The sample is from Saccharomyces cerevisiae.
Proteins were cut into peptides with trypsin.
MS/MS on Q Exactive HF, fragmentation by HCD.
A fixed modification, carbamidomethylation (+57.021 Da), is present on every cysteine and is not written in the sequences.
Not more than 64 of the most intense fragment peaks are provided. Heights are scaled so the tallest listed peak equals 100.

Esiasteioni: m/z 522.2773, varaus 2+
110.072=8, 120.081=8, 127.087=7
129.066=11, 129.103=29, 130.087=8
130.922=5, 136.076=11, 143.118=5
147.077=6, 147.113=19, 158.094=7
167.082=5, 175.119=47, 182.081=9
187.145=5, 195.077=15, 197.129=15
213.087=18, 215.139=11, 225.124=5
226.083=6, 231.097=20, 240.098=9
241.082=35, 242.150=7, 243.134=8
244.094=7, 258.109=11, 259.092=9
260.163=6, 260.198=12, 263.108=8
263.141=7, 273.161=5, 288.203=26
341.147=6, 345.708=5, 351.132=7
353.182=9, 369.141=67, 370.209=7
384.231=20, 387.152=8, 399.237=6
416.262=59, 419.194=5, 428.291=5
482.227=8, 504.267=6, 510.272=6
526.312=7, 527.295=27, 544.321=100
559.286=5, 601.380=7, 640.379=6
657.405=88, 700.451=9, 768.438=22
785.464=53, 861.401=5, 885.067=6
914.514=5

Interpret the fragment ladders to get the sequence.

The precursor at m/z 522.2773, charge 2+, has a neutral mass of 1042.540 Da.

y series, C-terminal residue first, counted from water plus a proton (19.018):
y1 175.119: +156.101 = R
y2 288.203: +113.084 = L/I
y3 416.262: +128.059 = Q
y4 544.321: +128.059 = Q
y5 657.405: +113.084 = L/I
y6 785.464: +128.059 = Q
y7 914.514: +129.050 = E
MH+ minus the last y ion: 129.03 = E

From the N-terminus, the b series, with one proton (1.007) as its origin:
b2 259.092: +258.085 = possibly E + E
b3 387.152: +128.060 = Q

With a calculated mass of 1042.541 Da, EEQLQQIR is the matched peptide. Note that the steps do not separate L from I.

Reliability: near certain
Assigned peaks: [(175.12, "y1"), (288.20, "y2"), (416.26, "y3"), (544.32, "y4"), (657.41, "y5"), (785.46, "y6"), (914.51, "y7"), (259.09, "b2"), (387.15, "b3"), (158.09, "y1-NH3"), (399.24, "y3-NH3"), (526.31, "y4-H2O"), (527.30, "y4-NH3"), (640.38, "y5-NH3"), (768.44, "y6-NH3"), (241.08, "b2-H2O"), (369.14, "b3-H2O"), (482.23, "b4-H2O"), (231.10, "a2"), (240.10, "int. EQ-H2O"), (242.15, "int. QL"), (258.11, "int. EQ"), (370.21, "int. QLQ")]